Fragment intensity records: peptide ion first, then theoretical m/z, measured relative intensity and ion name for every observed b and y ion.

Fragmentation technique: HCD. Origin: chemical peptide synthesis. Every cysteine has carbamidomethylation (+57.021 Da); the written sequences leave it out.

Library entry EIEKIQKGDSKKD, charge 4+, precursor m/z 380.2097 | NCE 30
134.045 11 y1
239.137 100 y4(2+)
262.140 17 y2
382.887 11 y10(3+)
389.209 8 y7(2+)
390.235 7 y3
425.902 8 y11(3+)
453.238 6 y8(2+)
477.267 6 y4
509.780 13 y9(2+)
573.828 6 y10(2+)
638.349 7 y11(2+)
649.315 12 y6
777.410 8 y7

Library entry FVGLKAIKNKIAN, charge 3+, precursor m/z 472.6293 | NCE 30
133.061 15 y1
204.098 7 y2
247.144 15 b2
304.166 2 b3
317.182 1 y3
344.211 1 y6(2+)
445.277 2 y4
500.319 14 y9(2+)
550.353 1 b10(2+)
556.861 3 y10(2+)
559.320 5 y5
585.372 100 y11(2+)
606.895 2 b11(2+)
616.382 2 b6
634.906 24 y12(2+)
642.414 1 b12(2+)
687.415 9 y6
800.499 6 y7
871.536 9 y8

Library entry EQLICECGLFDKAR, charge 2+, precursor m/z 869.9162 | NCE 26
175.119 7 y1
246.156 10 y2
258.108 41 b2
371.193 58 b3
374.251 24 y3
484.277 14 b4
489.278 11 y4
628.282 19 y10(2+)
636.346 14 y5
644.307 3 b5
684.824 30 y11(2+)
741.366 46 y12(2+)
749.430 4 y6
773.350 6 b6
805.395 12 y13(2+)
806.452 21 y7
966.483 33 y8
990.402 4 b8
1095.525 29 y9
1103.486 4 b9
1255.556 100 y10
1365.581 2 b11
1368.640 30 y11
1481.724 12 y12

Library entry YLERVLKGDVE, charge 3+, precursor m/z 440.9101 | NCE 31
148.060 51 y1
247.129 10 y2
277.155 9 b2
451.777 3 b7(2+)
458.267 7 y8(2+)
480.287 4 b8(2+)
522.788 71 y9(2+)
537.801 38 b9(2+)
547.272 7 y5
562.298 5 b4
579.330 100 y10(2+)
587.335 6 b10(2+)
660.356 4 y6
661.367 6 b5
774.451 17 b6
902.546 4 b7
1074.594 3 b9

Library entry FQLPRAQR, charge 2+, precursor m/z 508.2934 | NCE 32
175.119 55 y1
276.134 100 b2
303.178 5 y2
314.188 16 y5(2+)
370.730 12 y6(2+)
374.215 6 y3
389.218 9 b3
434.759 8 y7(2+)
530.316 5 y4
627.369 15 y5
740.453 7 y6
841.468 24 b7

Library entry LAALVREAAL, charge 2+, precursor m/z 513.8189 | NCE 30
132.102 20 y1
185.128 66 b2
203.139 14 y2
256.166 35 b3
369.250 5 b4
377.235 3 b7(2+)
386.240 1 y7(2+)
412.753 5 b8(2+)
421.758 2 y8(2+)
559.320 18 y5
624.419 2 b6
658.388 47 y6
753.462 5 b7
771.472 33 y7
824.499 18 b8
842.509 100 y8
895.536 21 b9
913.547 35 y9

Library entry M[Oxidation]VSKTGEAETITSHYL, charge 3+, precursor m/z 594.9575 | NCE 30
132.102 14 y1
247.111 24 b2
295.165 16 y2
310.657 3 b6(2+)
334.143 6 b3
367.198 7 y6(2+)
375.179 5 b7(2+)
410.697 15 b8(2+)
417.721 2 y7(2+)
432.224 32 y3
475.218 22 b9(2+)
482.243 2 y8(2+)
519.256 27 y4
525.742 12 b10(2+)
563.286 4 b5
620.307 100 b6
632.808 2 b12(2+)
676.324 4 b13(2+)
725.365 3 y13(2+)
733.388 39 y6
744.854 2 b14(2+)
749.350 15 b7
768.881 18 y14(2+)
818.415 4 y15(2+)
820.387 17 b8
834.436 40 y7
949.430 14 b9
963.478 10 y8
1034.515 5 y9
1050.477 9 b10
1321.627 3 y12